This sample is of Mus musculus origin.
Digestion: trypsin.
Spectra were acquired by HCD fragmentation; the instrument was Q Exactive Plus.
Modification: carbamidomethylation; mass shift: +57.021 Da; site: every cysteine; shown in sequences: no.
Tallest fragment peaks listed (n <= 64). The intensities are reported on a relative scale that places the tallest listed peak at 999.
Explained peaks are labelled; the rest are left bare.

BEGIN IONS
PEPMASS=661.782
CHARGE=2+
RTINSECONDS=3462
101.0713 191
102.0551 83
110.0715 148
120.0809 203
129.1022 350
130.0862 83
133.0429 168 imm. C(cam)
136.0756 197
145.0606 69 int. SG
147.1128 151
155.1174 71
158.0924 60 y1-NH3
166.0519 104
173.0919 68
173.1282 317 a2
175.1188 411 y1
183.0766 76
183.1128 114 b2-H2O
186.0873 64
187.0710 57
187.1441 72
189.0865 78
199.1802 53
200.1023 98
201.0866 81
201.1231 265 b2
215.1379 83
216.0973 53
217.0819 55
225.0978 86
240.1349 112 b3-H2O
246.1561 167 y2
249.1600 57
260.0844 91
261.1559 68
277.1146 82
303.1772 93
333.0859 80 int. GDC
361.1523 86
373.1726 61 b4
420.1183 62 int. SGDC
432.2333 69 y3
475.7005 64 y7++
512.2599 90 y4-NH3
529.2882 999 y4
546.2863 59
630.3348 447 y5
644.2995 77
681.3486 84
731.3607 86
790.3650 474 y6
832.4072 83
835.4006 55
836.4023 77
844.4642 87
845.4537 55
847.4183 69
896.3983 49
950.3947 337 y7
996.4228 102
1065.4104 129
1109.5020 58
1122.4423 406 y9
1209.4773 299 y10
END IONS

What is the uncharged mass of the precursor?
1321.549 Da, found by subtracting 1.00728 from the m/z and multiplying the difference by 2.

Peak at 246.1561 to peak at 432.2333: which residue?
The spacing of 186.0772 matches tryptophan (W), whose residue mass is 186.0793.

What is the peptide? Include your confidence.
1. LSGDCCTPWAR, probability 0.99

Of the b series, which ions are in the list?
b2 and b4.

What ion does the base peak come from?
Assignment for m/z 529.2882: y4, i.e. the last 4 residues (PWAR), charge 1+.